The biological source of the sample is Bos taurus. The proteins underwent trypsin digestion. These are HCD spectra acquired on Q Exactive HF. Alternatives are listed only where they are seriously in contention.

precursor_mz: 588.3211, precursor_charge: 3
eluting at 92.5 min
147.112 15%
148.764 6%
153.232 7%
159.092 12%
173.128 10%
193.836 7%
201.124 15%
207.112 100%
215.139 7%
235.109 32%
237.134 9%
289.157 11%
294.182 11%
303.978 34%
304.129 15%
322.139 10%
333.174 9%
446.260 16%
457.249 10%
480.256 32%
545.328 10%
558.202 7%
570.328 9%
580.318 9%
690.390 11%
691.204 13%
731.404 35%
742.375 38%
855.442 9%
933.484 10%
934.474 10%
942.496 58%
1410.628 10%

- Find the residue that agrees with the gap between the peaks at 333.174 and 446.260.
  The separation is 113.086, consistent with leucine or isoleucine (L/I) at residue mass 113.084.

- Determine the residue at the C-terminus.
  K, that is, lysine.

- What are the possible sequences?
  HVSVGPLDQVWVIADK
Assignment confidence: very strong
Other possibilities: none close

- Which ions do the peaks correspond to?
  y1 = 147.112, imm(W) = 159.092, b2 = 237.134, b6 2+ = 289.157, y3 = 333.174, y4 = 446.260, b5 = 480.256, y5 = 545.328, b7 = 690.390, y6 = 731.404, b9 = 933.484

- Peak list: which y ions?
  y1, y3, y4, y5 and y6.

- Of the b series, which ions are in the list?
  b2, b5, b6, b7 and b9.

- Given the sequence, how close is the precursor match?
  The mass error is +0.1 ppm, as the calculated m/z is 588.3211.